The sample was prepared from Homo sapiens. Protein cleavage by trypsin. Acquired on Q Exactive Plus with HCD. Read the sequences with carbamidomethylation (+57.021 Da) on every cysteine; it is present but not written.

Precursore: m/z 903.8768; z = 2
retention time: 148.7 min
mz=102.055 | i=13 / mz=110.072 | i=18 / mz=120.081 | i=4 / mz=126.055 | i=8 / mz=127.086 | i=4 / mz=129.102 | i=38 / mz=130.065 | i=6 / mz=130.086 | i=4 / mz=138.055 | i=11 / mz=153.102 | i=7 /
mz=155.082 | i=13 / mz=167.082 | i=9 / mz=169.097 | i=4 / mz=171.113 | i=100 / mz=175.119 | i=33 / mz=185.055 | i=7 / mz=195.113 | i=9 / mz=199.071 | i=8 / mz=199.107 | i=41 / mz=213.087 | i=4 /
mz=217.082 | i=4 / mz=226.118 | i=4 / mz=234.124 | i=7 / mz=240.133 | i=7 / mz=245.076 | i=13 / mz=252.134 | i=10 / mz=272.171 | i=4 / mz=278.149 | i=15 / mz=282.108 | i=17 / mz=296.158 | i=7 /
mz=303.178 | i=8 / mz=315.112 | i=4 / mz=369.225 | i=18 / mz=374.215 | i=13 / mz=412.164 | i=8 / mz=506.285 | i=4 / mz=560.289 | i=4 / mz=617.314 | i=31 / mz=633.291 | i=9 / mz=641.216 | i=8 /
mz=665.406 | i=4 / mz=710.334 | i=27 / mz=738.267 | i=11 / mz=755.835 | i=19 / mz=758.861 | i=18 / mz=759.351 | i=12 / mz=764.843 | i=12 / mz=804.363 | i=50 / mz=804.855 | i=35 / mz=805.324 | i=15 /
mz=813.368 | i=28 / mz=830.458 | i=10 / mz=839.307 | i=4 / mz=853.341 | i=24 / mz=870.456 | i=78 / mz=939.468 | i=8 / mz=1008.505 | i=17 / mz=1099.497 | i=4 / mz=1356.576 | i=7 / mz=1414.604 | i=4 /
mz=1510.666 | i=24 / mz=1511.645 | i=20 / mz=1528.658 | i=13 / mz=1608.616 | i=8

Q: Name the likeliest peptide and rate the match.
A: TPPGPCCS(+79.97)PGVGWAQR
Assignment confidence: 0.99

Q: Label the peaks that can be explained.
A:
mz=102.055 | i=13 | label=unknown / mz=110.072 | i=18 | label=unknown / mz=120.081 | i=4 | label=unknown / mz=126.055 | i=8 | label=unknown / mz=127.086 | i=4 | label=internal PG-CO / mz=129.102 | i=38 | label=unknown / mz=130.065 | i=6 | label=unknown / mz=130.086 | i=4 | label=unknown / mz=138.055 | i=11 | label=unknown / mz=153.102 | i=7 | label=unknown /
mz=155.082 | i=13 | label=internal PG / mz=167.082 | i=9 | label=unknown / mz=169.097 | i=4 | label=unknown / mz=171.113 | i=100 | label=a2 / mz=175.119 | i=33 | label=y1 / mz=185.055 | i=7 | label=unknown / mz=195.113 | i=9 | label=internal PP / mz=199.071 | i=8 | label=unknown / mz=199.107 | i=41 | label=b2 / mz=213.087 | i=4 | label=unknown /
mz=217.082 | i=4 | label=unknown / mz=226.118 | i=4 | label=unknown / mz=234.124 | i=7 | label=unknown / mz=240.133 | i=7 | label=unknown / mz=245.076 | i=13 | label=unknown / mz=252.134 | i=10 | label=internal PPG / mz=272.171 | i=4 | label=unknown / mz=278.149 | i=15 | label=b3-H2O / mz=282.108 | i=17 | label=unknown / mz=296.158 | i=7 | label=b3 /
mz=303.178 | i=8 | label=y2 / mz=315.112 | i=4 | label=internal GPC / mz=369.225 | i=18 | label=unknown / mz=374.215 | i=13 | label=y3 / mz=412.164 | i=8 | label=internal PGPC / mz=506.285 | i=4 | label=unknown / mz=560.289 | i=4 | label=y4 / mz=617.314 | i=31 | label=y5 / mz=633.291 | i=9 | label=unknown / mz=641.216 | i=8 | label=unknown /
mz=665.406 | i=4 | label=unknown / mz=710.334 | i=27 | label=unknown / mz=738.267 | i=11 | label=unknown / mz=755.835 | i=19 | label=y14-H3PO4++ / mz=758.861 | i=18 | label=unknown / mz=759.351 | i=12 | label=unknown / mz=764.843 | i=12 | label=unknown / mz=804.363 | i=50 | label=y15-H3PO4++ / mz=804.855 | i=35 | label=unknown / mz=805.324 | i=15 | label=unknown /
mz=813.368 | i=28 | label=unknown / mz=830.458 | i=10 | label=unknown / mz=839.307 | i=4 | label=b8-H3PO4 / mz=853.341 | i=24 | label=y15++ / mz=870.456 | i=78 | label=y8 / mz=939.468 | i=8 | label=y9-H3PO4 / mz=1008.505 | i=17 | label=unknown / mz=1099.497 | i=4 | label=y10-H3PO4 / mz=1356.576 | i=7 | label=y12-H3PO4 / mz=1414.604 | i=4 | label=unknown /
mz=1510.666 | i=24 | label=y14-H3PO4 / mz=1511.645 | i=20 | label=unknown / mz=1528.658 | i=13 | label=unknown / mz=1608.616 | i=8 | label=y14

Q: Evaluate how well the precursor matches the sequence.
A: The mass error is +0.6 ppm, as the calculated m/z is 903.8762.

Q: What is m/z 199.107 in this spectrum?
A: Identity of m/z 199.107: b2 - the first 2 residues (TP), charge 1+.

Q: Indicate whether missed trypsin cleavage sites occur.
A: No site was missed.